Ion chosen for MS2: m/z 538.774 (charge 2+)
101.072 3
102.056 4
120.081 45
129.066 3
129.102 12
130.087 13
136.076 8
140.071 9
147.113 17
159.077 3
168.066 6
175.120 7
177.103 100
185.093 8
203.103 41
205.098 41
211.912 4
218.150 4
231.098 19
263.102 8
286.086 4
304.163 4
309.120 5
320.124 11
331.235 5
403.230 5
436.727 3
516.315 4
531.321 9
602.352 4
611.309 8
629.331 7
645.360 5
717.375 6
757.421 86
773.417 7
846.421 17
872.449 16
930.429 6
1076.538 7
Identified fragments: 102.056 immonium E; 120.081 immonium F; 129.102 y1-H2O; 130.087 y1-NH3; 147.113 y1; 177.103 a2; 205.098 b2; 263.102 internal FD; 320.124 b3; 436.727 y7²⁺; 531.321 y4; 757.421 y6; 872.449 y7; 930.429 b8; 1076.538 prec
Proposed sequence: GFDPERVEK - 90%
PTMs: none; Chemical formula: C47H73N13O16; Monoisotopic mass: 1075.5298 Da; Intensity explained: 66%; Bond coverage: 4 of 8; Neutral mass: 1075.533 Da

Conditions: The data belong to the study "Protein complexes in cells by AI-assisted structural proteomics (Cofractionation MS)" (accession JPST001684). Source organism: Bacillus subtilis subsp. subtilis str. 168. The sample: strain: 168. Protein cleavage by trypsin. MS used: Q Exactive.